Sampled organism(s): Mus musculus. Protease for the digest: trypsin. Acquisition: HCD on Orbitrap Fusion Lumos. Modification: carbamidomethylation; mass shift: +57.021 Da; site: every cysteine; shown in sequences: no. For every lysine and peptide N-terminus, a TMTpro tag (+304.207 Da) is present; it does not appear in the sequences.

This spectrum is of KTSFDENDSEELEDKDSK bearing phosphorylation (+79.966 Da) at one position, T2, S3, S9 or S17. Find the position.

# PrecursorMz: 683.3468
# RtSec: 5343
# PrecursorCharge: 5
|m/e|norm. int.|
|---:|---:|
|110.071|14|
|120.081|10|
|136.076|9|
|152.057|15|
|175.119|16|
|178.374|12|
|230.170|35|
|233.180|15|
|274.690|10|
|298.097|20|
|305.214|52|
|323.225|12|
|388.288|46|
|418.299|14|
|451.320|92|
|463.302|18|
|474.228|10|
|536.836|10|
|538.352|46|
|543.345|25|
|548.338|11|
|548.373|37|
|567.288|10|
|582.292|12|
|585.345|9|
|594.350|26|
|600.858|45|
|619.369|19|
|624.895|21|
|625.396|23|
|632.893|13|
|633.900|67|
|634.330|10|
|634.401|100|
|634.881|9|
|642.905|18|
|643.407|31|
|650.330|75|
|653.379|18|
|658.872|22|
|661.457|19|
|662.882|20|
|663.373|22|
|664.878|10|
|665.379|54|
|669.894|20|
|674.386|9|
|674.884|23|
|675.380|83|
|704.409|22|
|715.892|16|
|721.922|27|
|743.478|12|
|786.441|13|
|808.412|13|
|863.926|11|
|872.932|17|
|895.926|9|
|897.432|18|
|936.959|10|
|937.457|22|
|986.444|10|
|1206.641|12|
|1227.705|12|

Modified at S9: KTSFDENDS[Phospho]EELEDKDSK. The fragment evidence, b3++ at 463.302, b5++ at 594.350 and b6++ at 658.872, agrees with S9 but not with S3. Supporting ion data: b3++ at 463.302, b5++ at 594.350 and b6++ at 658.872. Fit: S9, not T2. When tested against y2+ at 538.352, y5++ at 600.858 and y6++ at 665.379, the placement at S9 holds and the placement at S17 does not.

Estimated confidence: confident
Peak assignments:
- immonium F, 120.081
- whole tag, 305.214
- y1+, 451.320
- b3++, 463.302
- b4++, 536.836
- y2+, 538.352
- y4++, 543.345
- b5-H2O++, 585.345
- b5++, 594.350
- y5++, 600.858
- y3+, 653.379
- b6++, 658.872
- y6++, 665.379
- b7++, 715.892
- y7++, 721.922
- y8++, 786.441
- b11-H3PO4++, 936.959
- b11-H3PO4++ M+1, 937.457